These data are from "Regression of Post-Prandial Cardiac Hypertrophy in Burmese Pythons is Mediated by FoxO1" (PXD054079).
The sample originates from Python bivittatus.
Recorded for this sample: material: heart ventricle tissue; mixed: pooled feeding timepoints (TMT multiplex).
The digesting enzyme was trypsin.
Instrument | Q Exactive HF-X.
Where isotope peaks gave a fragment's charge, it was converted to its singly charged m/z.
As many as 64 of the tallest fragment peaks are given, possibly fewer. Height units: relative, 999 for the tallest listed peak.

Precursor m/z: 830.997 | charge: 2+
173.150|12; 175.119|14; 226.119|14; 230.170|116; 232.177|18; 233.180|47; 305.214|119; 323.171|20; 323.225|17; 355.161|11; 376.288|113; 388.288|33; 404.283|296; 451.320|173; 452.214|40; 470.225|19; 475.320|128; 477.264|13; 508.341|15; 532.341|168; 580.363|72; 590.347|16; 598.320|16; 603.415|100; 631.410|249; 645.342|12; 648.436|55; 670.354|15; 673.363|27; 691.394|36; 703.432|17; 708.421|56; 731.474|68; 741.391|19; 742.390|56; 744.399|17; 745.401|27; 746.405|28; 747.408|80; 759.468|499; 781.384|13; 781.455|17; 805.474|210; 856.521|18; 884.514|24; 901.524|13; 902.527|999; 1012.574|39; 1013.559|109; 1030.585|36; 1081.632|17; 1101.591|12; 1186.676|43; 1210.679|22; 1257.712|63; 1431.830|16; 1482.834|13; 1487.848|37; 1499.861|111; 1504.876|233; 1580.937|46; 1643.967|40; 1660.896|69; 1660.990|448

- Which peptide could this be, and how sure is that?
    (+304.21)-VAGVQPPQEK(+304.21): very strong, 99%

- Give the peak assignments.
  int QP = 226.119 | intact tag = 305.214 | int QPP = 323.171 | int PQE = 355.161 | a1 = 376.288 | b1 = 404.283 | y1 = 451.320 | int PPQE = 452.214 | b2 = 475.320 | b3 = 532.341 | y2 = 580.363 | a4 = 603.415 | b4 = 631.410 | y3-NH3 = 691.394 | y3 = 708.421 | a5 = 731.474 | b5 = 759.468 | y4 = 805.474 | b6 = 856.521 | y5-H2O = 884.514 | y5 = 902.527 | y6-H2O = 1012.574 | y6-NH3 = 1013.559 | y6 = 1030.585 | b8 = 1081.632 | y8 = 1186.676 | b9 = 1210.679 | y9 = 1257.712 | prec = 1660.990

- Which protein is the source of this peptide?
  Tensin-1 isoform X6 (TNS1, A0A9F5MPV0), residues 1040 to 1049.

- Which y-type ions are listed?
  y1, y2, y3, y4, y5, y6, y8 and y9.